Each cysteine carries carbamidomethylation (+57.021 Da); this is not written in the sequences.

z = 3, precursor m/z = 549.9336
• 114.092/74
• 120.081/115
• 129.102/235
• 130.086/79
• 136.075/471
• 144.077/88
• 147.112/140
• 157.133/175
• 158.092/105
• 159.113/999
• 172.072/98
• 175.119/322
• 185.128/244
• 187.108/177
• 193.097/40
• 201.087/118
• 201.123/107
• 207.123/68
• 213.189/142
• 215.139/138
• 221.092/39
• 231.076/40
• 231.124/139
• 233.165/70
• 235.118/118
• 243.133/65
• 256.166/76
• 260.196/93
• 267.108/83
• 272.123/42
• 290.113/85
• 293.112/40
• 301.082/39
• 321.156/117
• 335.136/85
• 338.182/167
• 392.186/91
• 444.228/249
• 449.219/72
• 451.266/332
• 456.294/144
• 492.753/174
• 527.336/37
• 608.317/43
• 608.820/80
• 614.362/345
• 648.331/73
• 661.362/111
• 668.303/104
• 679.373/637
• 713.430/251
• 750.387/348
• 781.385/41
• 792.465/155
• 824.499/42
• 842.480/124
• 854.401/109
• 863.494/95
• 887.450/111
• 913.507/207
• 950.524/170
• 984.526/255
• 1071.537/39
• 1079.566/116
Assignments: 136.075 is Y immonium, 750.387 is y7, 175.119 is y1, 444.228 is y8 2+, 492.753 is y9 2+, 120.081 is F immonium, 887.450 is y8, 158.092 is y1-NH3, 172.072 is b2, 144.077 is a2, 335.136 is b3, 648.331 is y12-H2O 2+, 608.317 is y5, 1071.537 is y10
Likeliest peptide: NGYELSPHAAANFTR - high, 99%
Modified residues: none | Chemical formula: C72H106N22O23 | Monoisotopic mass: 1646.7801 Da | Precursor error: -0.7 ppm | Explained intensity: 24% | Bonds covered: 8 of 14 | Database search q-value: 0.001 | Taxon: Dreissena polymorpha | Precursor neutral mass: 1646.779 Da | Order taken from the database: N1-G2, E4-L5, A11-T14

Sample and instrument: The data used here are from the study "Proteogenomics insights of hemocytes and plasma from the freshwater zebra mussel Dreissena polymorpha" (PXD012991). Sample species: Dreissena polymorpha. Digestion of the proteins employed trypsin. Instrument | Q Exactive.